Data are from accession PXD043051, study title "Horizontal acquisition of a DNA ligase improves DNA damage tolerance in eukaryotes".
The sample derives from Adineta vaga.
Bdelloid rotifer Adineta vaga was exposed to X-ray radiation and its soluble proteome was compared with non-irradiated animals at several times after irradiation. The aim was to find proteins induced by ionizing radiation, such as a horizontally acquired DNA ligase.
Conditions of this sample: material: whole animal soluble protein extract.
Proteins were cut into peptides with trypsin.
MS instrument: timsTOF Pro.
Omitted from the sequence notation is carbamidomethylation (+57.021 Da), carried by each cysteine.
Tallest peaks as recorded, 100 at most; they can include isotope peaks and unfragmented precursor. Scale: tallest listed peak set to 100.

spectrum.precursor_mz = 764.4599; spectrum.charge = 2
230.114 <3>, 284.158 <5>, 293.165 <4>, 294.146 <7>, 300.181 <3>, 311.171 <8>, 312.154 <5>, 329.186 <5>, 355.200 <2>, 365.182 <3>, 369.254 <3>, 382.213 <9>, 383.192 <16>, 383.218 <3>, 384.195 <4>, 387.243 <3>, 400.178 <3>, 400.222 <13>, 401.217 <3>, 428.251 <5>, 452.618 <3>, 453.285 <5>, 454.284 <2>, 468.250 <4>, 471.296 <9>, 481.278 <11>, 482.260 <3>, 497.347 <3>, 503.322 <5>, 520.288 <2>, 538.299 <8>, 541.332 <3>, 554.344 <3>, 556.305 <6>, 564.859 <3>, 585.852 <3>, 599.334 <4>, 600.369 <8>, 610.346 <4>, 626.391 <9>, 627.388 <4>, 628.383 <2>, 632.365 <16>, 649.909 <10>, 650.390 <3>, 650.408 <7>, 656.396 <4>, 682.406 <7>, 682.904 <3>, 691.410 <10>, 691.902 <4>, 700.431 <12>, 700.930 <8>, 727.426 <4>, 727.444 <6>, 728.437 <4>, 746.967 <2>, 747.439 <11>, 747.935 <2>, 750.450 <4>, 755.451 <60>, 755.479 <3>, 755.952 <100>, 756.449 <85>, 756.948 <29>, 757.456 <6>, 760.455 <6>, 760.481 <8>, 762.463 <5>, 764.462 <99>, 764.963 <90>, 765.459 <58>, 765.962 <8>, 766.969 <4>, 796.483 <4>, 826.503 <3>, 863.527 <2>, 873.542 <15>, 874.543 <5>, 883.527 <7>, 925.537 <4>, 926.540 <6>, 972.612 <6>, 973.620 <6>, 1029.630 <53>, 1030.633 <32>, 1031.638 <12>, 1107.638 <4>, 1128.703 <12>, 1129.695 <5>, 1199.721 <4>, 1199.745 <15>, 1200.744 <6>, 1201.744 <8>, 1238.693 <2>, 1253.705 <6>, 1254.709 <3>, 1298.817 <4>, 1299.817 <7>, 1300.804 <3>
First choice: QTVAVGVIKEVEKK
Probability correct: 0.99
Competing matches: none close
Modified residues: none
Chemical formula: C68H122N18O21
Monoisotopic mass: 1526.9032 Da
Intensity explained: 82%
Cleavages seen: 12 of 13
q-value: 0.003
Residues the ladder does not order: V11-E12
Ion assignments: 230.11 -> b(2), 311.17 -> b(3)-18, 312.15 -> b(3)-17, 329.19 -> b(3), 369.25 -> internal-VGVI, 382.21 -> b(4)-18, 383.19 -> b(4)-17, 383.22 -> b(4)-18 iso1, 384.20 -> b(4)-17 iso1, 400.22 -> b(4), 481.28 -> b(5)-18, 482.26 -> b(5)-17, 503.32 -> y(4), 538.30 -> b(6)-18, 556.31 -> b(6), 564.86 -> y(10)^2, 600.37 -> y(11)^2, 632.37 -> y(5), 649.91 -> y(12)^2, 650.41 -> y(12)^2 iso1, 682.41 -> b(13)-18^2, 682.90 -> b(13)-18^2 iso1, 691.41 -> b(13)^2, 700.43 -> y(13)^2, 700.93 -> y(13)^2 iso1, 750.45 -> b(8)-18, 755.45 -> prec-18^2, 755.95 -> prec-17^2, 756.45 -> prec-17^2 iso1, 756.95 -> prec-17^2 iso2, 757.46 -> prec-17^2 iso3, 760.46 -> y(6), 764.46 -> prec^2, 764.96 -> prec^2 iso1, 765.46 -> prec^2 iso2, 765.96 -> prec^2 iso3, 873.54 -> y(7), 874.54 -> y(7) iso1, 972.61 -> y(8), 973.62 -> y(8) iso1, 1029.63 -> y(9), 1030.63 -> y(9) iso1, 1031.64 -> y(9) iso2, 1107.64 -> b(11)-17, 1128.70 -> y(10), 1199.75 -> y(11), 1200.74 -> y(11) iso1, 1201.74 -> y(11) iso2, 1253.71 -> b(12), 1254.71 -> b(12) iso1, 1298.82 -> y(12)